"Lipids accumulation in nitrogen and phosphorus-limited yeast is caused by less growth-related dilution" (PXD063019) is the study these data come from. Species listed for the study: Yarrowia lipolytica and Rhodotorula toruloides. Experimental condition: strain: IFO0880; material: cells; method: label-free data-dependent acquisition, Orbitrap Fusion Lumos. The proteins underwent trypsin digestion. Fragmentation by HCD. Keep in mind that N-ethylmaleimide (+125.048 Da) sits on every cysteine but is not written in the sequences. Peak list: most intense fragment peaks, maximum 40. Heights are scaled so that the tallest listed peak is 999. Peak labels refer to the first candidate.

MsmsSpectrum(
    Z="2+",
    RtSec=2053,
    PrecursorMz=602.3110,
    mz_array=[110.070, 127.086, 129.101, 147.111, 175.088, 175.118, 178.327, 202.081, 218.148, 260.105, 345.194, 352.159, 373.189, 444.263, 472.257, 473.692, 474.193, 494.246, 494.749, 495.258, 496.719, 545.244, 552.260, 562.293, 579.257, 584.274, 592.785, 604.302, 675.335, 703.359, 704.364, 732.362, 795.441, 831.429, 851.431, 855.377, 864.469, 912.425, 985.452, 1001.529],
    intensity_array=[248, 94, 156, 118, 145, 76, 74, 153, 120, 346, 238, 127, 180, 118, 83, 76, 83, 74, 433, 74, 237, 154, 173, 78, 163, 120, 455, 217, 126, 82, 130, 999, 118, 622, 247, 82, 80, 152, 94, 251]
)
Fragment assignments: 147.111 (y1+ +K), 218.148 (y2+ +A), 604.302 (y6+), 675.335 (y7+ +A), 732.362 (y8+ +G), 831.429 (y9+ +V), 1001.529 (y11+ +GL), 260.105 (b3+ +AMG), 373.189 (b4+ +L), 472.257 (b5+ +V), 129.101 (y1-H2O+), 175.088 (a2+), 345.194 (a4+), 444.263 (a5+)
Hits:
- AMGLVGAGTNNAK (0.99)
Modified residues: none; Elemental formula: C49H86N16O17S; Monoisotopic mass: 1202.6078 Da; Precursor mass error: -0.3 ppm; Backbone bonds with an ion: 8 of 12; Termini: one end was not made by the enzyme; Residues whose order the peaks leave open: A1-M2, G8-N11